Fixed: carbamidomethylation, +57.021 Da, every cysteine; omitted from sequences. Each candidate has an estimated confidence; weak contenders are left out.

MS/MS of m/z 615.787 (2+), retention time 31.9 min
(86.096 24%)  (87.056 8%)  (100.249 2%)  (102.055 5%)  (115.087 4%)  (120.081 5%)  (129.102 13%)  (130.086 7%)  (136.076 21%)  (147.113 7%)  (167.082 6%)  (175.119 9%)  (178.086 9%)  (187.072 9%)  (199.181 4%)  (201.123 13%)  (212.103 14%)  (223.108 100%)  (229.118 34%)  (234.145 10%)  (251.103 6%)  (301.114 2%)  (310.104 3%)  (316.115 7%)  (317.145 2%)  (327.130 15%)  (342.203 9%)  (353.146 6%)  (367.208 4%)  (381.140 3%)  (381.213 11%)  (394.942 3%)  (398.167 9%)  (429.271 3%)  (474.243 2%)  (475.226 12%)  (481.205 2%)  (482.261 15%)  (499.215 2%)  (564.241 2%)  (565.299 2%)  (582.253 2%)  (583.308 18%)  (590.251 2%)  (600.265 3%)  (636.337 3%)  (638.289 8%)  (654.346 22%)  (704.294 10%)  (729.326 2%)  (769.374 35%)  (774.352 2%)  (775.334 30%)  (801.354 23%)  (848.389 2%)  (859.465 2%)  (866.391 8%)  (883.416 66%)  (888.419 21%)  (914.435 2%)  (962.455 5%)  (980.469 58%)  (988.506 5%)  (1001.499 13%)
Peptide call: SYPNDATTFSK [99%]
Modifications: none | Molecular formula: C54H79N13O20 | Calculated monoisotopic mass: 1229.5564 Da | Matched intensity: 61% | Bonds covered: 9 of 10 | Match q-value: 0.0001 | Precursor neutral mass: 1229.559 Da | Order not shown by the fragments: S1-Y2
Ions assigned:
y1	147.113
y2	234.145
y3	381.213
y4	482.261
y5	583.308
y6	654.346
y7	769.374
y8	883.416
y9	980.469
b2	251.103
y1-H2O	129.102
y1-NH3	130.086
y5-H2O	565.299
y6-H2O	636.337
y8-NH3	866.391
y9-H2O	962.455
a2	223.108
internal PN	212.103
internal NDA	301.114
internal PND	327.130
internal PNDA	398.167
internal PNDAT	499.215
internal PNDATT	600.265
immonium N	87.056
immonium F	120.081
immonium Y	136.076
Looks chimeric with: ADEIYYGNER/2 at m/z 615.28, with y1 175.119, b2 187.072, b3 316.115, y4 475.226, y5 638.289, y6 801.354, y7 914.435

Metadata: The sample analysed here came from Schistosoma mansoni. Sample details: material: esophageal fragment; time: adult, 45 days after mouse infection. The sample was digested using trypsin.